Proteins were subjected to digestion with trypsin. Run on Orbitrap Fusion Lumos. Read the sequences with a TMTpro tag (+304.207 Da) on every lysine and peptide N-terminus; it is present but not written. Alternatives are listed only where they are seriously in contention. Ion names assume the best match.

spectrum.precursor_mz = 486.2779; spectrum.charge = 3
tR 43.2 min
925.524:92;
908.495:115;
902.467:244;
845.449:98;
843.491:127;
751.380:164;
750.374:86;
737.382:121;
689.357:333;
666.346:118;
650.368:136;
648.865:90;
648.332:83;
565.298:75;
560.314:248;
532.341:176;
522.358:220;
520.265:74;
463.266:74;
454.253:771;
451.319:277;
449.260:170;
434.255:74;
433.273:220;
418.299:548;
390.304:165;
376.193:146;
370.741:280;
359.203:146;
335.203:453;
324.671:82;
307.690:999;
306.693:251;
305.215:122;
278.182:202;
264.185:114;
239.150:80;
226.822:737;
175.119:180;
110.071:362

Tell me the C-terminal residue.
Arginine, written R.

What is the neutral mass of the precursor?
1455.812 Da, the result of (m/z minus 1.00728) times 3.

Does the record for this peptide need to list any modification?
None to report.

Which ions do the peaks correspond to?
418.299,b1
335.203,b4 2+
110.071,imm H
689.357,y6
306.693,b3 2+
560.314,y5
902.467,y9
278.182,b2 2+
175.119,y1
449.260,b6 2+
390.304,a1
376.193,y3
305.215,intact tag
845.449,y8
520.265,y10 2+

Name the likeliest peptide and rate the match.
LHGGVEAISNR [secure, 99%]

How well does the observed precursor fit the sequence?
With a calculated m/z of 486.2779, the error comes to 0.0 ppm.